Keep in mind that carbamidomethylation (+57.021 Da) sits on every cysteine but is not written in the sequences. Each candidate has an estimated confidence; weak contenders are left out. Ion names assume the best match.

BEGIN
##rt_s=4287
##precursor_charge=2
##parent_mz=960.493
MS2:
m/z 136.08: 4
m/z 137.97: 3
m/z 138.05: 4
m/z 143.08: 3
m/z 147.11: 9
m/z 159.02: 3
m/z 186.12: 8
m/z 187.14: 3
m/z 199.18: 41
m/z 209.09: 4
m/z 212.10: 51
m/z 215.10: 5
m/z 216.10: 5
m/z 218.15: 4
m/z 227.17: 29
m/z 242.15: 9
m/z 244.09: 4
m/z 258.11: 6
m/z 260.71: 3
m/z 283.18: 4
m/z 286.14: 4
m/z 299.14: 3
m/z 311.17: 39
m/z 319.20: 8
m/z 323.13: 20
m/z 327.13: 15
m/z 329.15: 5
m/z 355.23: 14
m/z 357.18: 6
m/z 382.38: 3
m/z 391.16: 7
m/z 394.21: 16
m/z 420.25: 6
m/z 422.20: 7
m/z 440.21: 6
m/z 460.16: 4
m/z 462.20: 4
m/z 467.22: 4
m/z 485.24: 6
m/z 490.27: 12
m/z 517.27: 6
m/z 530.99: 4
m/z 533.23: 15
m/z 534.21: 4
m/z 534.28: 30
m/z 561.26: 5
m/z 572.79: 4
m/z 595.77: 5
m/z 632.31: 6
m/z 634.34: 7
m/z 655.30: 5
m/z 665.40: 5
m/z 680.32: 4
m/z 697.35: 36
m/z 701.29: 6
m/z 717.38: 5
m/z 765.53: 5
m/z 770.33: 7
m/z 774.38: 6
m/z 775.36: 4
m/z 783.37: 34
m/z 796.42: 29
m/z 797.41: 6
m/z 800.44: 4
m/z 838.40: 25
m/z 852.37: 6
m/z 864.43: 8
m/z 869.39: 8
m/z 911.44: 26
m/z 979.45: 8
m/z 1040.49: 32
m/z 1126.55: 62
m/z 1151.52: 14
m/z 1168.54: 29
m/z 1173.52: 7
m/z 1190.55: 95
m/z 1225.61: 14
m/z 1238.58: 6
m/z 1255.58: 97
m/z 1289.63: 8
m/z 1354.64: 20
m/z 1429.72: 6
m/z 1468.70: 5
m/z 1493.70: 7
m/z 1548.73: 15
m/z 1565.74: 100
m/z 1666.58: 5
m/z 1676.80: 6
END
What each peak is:
m/z 147.11: y1 +K
m/z 218.15: y2 +A
m/z 319.20: y3 +T
m/z 420.25: y4 +T
m/z 534.28: y5 +N
m/z 697.35: y6 +Y
m/z 796.42: y7 +V
m/z 911.44: y8 +D
m/z 1040.49: y9 +E
m/z 1168.54: y10 +Q
m/z 1255.58: y11 +S
m/z 1354.64: y12 +V
m/z 1565.74: y14 +PN
m/z 783.37: y14 2+
m/z 227.17: b2 +IL
m/z 355.23: b3 +Q
m/z 680.32: y6-NH3
m/z 1151.52: y10-NH3
m/z 838.40: y15-H2O 2+
m/z 199.18: a2
m/z 212.10: int. PN
m/z 215.10: int. DV
m/z 216.10: int. SQ
m/z 242.15: int. LQ
m/z 258.11: int. QE
m/z 311.17: int. PNV
m/z 460.16: int. SQED
m/z 655.30: int. PNVSQE
m/z 136.08: imm. Y
Candidate sequences:
1. ILQPNVSQEDVYNTTAK (very high)
Modifications: none; Explained intensity: 57%; Bonds covered: 14 of 16; Neutral mass: 1918.971 Da; Order not fixed by the main ion series: P4-N5

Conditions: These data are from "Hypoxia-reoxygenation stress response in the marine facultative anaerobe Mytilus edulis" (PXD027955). Taxonomy: Mytilus edulis. Sample details: material: digestive gland mitochondria; extract: phosphoprotein enrichment; treatment: normoxic control. Digested with trypsin. Measurements were performed with Q Exactive as the instrument.